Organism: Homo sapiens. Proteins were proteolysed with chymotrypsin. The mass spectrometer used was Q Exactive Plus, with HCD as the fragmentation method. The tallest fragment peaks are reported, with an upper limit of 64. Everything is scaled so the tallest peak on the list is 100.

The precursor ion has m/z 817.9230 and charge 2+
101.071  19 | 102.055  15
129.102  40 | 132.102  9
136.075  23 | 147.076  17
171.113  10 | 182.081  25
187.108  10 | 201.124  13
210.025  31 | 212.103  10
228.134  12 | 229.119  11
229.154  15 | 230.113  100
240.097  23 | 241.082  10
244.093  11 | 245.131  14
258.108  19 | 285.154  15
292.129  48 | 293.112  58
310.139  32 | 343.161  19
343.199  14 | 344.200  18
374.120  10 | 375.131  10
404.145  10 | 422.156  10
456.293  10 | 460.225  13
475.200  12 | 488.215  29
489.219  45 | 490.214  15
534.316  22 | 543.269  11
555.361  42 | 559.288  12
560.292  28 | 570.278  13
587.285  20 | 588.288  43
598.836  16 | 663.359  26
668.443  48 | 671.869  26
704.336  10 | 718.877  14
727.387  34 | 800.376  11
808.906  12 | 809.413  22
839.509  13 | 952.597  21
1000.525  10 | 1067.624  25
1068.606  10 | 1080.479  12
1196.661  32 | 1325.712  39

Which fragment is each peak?
* 182.081 = y1+ +Y
* 310.139 = y2+ +Q
* 1080.479 = y9+
* 456.293 = b4+
* 555.361 = b5+ +V
* 668.443 = b6+ +I
* 839.509 = b8+ +GN
* 952.597 = b9+ +L
* 1067.624 = b10+ +D
* 534.316 = b10++
* 1196.661 = b11+ +E
* 598.836 = b11++
* 1325.712 = b12+ +E
* 663.359 = b12++
* 727.387 = b13++ +Q
* 292.129 = y2-H2O+
* 293.112 = y2-NH3+
* 422.156 = y3-NH3+
* 718.877 = b13-NH3++
* 808.906 = prec-H2O++
* 809.413 = prec-NH3++
* 285.154 = internal-IGN
* 343.161 = internal-NLD
* 374.120 = internal-DEE
* 101.071 = imm Q
* 102.055 = imm E
* 136.075 = imm Y

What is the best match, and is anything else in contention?
KKQAVIGNLDEEQY
Est. probability: 99%
Other contenders: none